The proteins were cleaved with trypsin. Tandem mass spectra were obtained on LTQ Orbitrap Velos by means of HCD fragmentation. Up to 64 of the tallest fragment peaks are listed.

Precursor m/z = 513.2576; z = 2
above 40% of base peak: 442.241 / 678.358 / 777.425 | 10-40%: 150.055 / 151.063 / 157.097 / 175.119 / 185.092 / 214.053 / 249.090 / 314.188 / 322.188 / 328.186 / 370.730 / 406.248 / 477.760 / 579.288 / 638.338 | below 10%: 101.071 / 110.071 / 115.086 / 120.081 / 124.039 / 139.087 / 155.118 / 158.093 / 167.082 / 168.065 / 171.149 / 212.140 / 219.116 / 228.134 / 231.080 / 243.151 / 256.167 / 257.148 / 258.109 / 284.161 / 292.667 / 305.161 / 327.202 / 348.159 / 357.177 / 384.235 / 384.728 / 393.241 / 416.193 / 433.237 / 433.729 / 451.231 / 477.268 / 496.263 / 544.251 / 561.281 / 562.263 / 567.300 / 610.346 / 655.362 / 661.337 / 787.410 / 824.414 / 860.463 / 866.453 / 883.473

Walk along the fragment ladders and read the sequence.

The precursor at m/z 513.2576 with charge 2+ has a neutral mass of 1024.501 Da.

For the y series, read from the C-terminus and start from water plus a proton (19.018):
y1 175.119: +156.101 = R
y2 322.188: +147.069 = F
y3 451.231: +129.043 = E
y4 579.288: +128.057 = Q
y5 678.358: +99.070 = V
y6 777.425: +99.067 = V
Remaining mass between the last y ion and MH+: 248.08 = possibly M(+15.99) + T

We read the b series from the N-terminus, starting from a proton (1.007):
b2 249.090: +248.083 = possibly M(+15.99) + T
b3 348.159: +99.069 = V

From these steps alone: <248.083>VVQEFR.

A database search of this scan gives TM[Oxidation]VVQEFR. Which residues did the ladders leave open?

The gap of 248.083 is TM[Oxidation], calculated 248.083.
The whole peptide comes to 1024.501 Da, against 1024.501 measured.

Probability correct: 99%
Annotated peaks: 101.071 imm Q | 120.081 imm F | 158.093 y1-NH3 | 175.119 y1 | 185.092 b2-CH4SO | 231.080 b2-H2O | 249.090 b2 | 284.161 b3-CH4SO | 305.161 y2-NH3 | 322.188 y2 | 327.202 internal VVQ | 348.159 b3 | 357.177 internal VQE | 451.231 y3 | 561.281 y4-H2O | 562.263 y4-NH3 | 579.288 y4 | 661.337 y5-NH3 | 678.358 y5 | 777.425 y6 | 860.463 y7-CH4SO